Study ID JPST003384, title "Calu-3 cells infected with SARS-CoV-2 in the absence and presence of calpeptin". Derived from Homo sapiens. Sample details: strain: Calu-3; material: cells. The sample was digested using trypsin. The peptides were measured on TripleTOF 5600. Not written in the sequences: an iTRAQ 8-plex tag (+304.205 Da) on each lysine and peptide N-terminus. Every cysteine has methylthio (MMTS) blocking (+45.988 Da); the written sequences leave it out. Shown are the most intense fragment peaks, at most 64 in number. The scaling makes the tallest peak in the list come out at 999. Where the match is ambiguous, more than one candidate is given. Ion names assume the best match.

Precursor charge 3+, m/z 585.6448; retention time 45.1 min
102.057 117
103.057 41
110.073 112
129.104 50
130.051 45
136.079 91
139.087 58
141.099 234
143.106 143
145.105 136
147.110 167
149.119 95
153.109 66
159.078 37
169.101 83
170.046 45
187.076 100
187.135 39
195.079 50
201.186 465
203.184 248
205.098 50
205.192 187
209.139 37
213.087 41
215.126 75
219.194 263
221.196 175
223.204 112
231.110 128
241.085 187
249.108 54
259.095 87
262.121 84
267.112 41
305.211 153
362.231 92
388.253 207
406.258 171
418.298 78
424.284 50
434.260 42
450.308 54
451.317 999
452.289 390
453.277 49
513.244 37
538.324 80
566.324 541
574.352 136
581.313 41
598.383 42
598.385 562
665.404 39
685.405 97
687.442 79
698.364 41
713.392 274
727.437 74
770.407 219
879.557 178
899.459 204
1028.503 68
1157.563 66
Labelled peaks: y1 at 451.317; y2 at 598.385; y3 at 727.437; b1 at 452.289; b2 at 566.324; b3 at 713.392; b4 at 770.407; b5 at 899.459; b6 at 1028.503; b7 at 1157.563; a1 at 424.284; a2 at 538.324; a3 at 685.405; int FG at 205.098; int EE at 259.095; int NF at 262.121; tag ion at 305.211
Sequence: FNFGEEEFK [0.99]
Modified residues: only the fixed ones
Calculated mass: 1753.9137 Da
Explained intensity: 44%
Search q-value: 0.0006
Species: Homo sapiens
Observed mass: 1753.913 Da